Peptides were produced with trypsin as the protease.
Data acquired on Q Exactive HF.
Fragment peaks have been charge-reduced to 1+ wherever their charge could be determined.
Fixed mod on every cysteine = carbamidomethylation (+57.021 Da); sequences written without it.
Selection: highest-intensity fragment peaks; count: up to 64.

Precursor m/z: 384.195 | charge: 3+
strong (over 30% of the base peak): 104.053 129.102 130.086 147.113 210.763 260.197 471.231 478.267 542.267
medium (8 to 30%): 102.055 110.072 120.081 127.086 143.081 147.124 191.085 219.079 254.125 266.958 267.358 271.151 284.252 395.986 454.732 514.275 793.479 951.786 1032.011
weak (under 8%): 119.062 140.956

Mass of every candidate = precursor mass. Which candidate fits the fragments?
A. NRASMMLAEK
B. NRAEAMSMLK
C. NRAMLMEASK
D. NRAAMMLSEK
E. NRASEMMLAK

NRAEAMSMLK, choice B. Series b and y, matched ions: 2 for A, 6 for B, 2 for C, 2 for D and 2 for E.

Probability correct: 99%
Peak labels: imm E 102.055, imm M 104.053, y1-H2O 129.102, y1-NH3 130.086, y1 147.113, int. MS-CO 191.085, int. MS 219.079, b2-NH3 254.125, y2 260.197, b2 271.151, b4 471.231, y4 478.267, a5 514.275, b5 542.267